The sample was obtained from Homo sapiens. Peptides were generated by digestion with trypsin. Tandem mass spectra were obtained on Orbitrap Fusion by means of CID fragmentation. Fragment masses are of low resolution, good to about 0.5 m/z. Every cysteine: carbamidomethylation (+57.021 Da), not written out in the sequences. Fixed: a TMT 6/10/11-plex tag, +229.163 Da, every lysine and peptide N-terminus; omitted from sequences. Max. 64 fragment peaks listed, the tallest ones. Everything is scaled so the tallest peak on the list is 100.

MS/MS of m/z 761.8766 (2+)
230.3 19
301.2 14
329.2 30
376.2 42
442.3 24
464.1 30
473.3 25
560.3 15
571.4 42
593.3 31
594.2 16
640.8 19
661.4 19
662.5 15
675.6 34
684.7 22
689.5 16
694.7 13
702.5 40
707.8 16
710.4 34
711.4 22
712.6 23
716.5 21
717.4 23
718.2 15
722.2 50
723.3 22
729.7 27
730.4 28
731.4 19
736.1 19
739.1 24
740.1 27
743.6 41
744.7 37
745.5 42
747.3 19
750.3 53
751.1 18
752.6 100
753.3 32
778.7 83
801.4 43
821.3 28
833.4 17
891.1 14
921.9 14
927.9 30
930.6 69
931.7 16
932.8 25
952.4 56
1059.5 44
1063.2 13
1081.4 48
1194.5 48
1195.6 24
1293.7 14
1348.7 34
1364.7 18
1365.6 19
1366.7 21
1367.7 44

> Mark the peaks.
301.2	a1
329.2	b1
442.3	b2
464.1	y3
571.4	b3
593.3	y4
594.2	y4 isotope
702.5	b4
722.2	y5
723.3	y5 isotope
752.6	prec-H2O++
801.4	b5
821.3	y6
930.6	b6
931.7	b6 isotope
952.4	y7
1059.5	b7
1081.4	y8
1194.5	y9
1195.6	y9 isotope
1348.7	b9

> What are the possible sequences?
VLEMVEECER
Match confidence: 0.99

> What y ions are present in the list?
y3, y4, y5, y6, y7, y8 and y9.

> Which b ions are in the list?
b1, b2, b3, b4, b5, b6, b7 and b9.

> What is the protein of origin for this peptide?
Tuftelin-interacting protein 11 (TFIP11, Q9UBB9), residues 376 to 385.